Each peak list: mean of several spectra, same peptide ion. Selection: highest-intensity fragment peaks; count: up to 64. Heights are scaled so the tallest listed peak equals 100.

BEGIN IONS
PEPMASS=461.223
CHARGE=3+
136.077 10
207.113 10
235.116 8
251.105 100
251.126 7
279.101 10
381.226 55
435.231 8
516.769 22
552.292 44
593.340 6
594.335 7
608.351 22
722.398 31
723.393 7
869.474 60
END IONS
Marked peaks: immonium Y (136.077); int(PH) (235.116); a_2 (251.105); b_2 (279.101); y_3 (381.226); y_7^2 (435.231); y_8^2 (516.769); y_9^2 (552.292); y_5 (608.351); y_6 (722.398); y_6 M+1 (723.393); y_7 (869.474)
Assignment: DYAYFNNIPHK
How sure: 99%
PTMs: none
Formula: C65H88N16O18
Backbone bonds with an ion: 6 of 10
Residues whose order the peaks leave open: D1-Y2, N7-I8, P9-K11

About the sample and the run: The sample material stems from Zea mays. Fragmentation: CID.